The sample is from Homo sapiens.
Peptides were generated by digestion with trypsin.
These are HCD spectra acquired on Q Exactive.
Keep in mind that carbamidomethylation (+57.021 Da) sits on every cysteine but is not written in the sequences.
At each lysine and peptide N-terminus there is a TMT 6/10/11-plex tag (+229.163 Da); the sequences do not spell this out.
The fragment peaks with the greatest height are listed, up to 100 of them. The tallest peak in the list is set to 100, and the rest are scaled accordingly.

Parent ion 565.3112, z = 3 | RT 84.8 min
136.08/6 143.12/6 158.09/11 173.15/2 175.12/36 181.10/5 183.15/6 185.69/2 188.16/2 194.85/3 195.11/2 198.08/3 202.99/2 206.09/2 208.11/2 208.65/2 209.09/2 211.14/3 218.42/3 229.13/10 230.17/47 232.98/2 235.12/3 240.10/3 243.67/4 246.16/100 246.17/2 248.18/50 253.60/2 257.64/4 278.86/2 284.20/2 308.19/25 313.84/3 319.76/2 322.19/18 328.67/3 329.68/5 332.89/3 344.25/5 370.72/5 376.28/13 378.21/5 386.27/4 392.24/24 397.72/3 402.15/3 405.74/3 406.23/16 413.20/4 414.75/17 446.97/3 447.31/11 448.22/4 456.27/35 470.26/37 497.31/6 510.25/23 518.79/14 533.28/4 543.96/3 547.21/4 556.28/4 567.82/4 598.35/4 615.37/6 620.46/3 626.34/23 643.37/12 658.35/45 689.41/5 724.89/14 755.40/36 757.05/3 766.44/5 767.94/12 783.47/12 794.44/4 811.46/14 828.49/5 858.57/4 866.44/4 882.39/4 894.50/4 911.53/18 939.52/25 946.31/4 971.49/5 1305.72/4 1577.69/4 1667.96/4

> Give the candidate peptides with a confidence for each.
RQEPAQPPISDAR (prob. 0.99)

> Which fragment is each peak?
175.12: y1, 246.16: y2, 181.10: y3^2, 448.22: y4, 658.35: y6, 329.68: y6^2, 755.40: y7, 378.21: y7^2, 386.27: b1, 643.37: b3, 322.19: b3^2, 370.72: b4^2, 811.46: b5, 406.23: b5^2, 939.52: b6, 470.26: b6^2, 518.79: b7^2, 724.89: b11^2, 158.09: y1-17, 229.13: y2-17, 866.44: y8-17, 497.31: b2-17, 626.34: b3-17, 794.44: b5-17, 397.72: b5-17^2, 615.37: a3, 783.47: a5, 911.53: a6, 183.15: int PI-28, 195.11: int PP, 211.14: int PI, 413.20: int PISD, 510.25: int PPISD, 230.17: whole tag